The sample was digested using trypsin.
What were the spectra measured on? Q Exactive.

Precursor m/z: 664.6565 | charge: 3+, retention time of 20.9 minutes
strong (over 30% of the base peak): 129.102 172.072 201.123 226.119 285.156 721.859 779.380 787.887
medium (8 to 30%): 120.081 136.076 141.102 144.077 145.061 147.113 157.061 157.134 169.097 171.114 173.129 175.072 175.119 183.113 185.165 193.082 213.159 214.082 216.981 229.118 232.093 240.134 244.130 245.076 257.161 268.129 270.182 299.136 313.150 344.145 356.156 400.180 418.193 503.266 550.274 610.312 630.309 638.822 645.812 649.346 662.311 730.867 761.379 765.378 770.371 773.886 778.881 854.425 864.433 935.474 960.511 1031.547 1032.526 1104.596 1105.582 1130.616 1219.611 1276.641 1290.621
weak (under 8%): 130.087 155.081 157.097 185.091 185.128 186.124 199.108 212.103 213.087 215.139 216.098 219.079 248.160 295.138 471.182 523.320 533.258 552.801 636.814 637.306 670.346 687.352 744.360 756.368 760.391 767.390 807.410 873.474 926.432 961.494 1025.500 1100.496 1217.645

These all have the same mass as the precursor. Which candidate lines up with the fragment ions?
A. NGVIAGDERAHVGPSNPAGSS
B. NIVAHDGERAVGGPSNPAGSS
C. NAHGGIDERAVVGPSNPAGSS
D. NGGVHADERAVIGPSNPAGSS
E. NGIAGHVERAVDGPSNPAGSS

Final answer: E, NGIAGHVERAVDGPSNPAGSS. How many b and y ions match? 10 for A, 9 for B, 11 for C, 10 for D and 16 for E.

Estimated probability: 99%
Marked peaks: 144.077 is a2, 172.072 is b2, 175.072 is y2-H2O, 193.082 is y2, 216.098 is int AGS, 226.119 is int PAG, 232.093 is y3-H2O, 257.161 is a3, 268.129 is b3-NH3, 285.156 is b3, 299.136 is int PSN, 313.150 is int PAGS, 356.156 is int GPSN, 400.180 is y5-H2O, 418.193 is y5, 503.266 is b10²⁺, 550.274 is b6, 552.801 is b11²⁺, 610.312 is b12²⁺, 630.309 is b13-NH3²⁺, 638.822 is b13²⁺, 649.346 is b7, 687.352 is b14²⁺, 730.867 is b15²⁺, 778.881 is b16-H2O²⁺, 779.380 is b16-NH3²⁺, 787.887 is b16²⁺, 1104.596 is b11, 1219.611 is b12, 1276.641 is b13